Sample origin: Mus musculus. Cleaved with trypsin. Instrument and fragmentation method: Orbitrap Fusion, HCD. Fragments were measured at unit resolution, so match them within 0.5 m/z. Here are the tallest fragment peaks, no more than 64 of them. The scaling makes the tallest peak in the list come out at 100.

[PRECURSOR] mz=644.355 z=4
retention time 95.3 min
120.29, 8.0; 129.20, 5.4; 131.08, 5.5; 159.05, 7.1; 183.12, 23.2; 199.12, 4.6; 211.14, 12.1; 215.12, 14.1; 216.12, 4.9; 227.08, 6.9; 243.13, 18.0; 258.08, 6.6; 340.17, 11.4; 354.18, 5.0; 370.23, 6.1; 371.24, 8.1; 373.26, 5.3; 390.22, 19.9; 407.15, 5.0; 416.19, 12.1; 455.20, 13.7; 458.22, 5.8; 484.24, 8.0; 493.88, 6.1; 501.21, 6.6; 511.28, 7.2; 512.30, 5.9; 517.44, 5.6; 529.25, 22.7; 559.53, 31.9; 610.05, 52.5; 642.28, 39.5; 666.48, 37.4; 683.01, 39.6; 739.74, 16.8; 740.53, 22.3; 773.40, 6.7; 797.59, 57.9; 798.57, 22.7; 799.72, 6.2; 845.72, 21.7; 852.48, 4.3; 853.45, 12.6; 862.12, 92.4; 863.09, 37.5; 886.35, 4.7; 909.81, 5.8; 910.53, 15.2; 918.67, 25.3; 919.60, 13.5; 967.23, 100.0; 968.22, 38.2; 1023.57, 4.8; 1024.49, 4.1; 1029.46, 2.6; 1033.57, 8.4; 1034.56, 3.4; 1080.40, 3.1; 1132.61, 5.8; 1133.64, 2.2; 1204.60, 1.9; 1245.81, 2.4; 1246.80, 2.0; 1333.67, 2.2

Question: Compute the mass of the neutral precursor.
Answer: The calculation (m/z − 1.00728) × 4 returns 2573.391 Da.

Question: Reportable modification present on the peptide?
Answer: No, none to report.

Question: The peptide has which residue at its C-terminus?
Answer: Residue: arginine (R).

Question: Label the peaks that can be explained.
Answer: 390.22 (y3 +KSR), 559.53 (y9++), 610.05 (y10++ +T), 666.48 (y11++ +I), 739.74 (y12++ +F), 797.59 (y13++ +D), 862.12 (y14++ +E), 918.67 (y15++ +I), 967.23 (y16++ +P), 1023.57 (y17++ +I), 683.01 (y17+++), 1080.40 (y18++ +L), 159.05 (b2 +AS), 416.19 (b4 +QE), 529.25 (b5 +L), 642.28 (b6 +I), 852.48 (b8 +PI), 373.26 (y3-NH3), 511.28 (b5-H2O), 131.08 (a2), 501.21 (a5), 853.45 (y14-NH3++ or y14-H2O++)

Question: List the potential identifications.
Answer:
1. ASQELIPIEDFITPVRFLDKSR	99%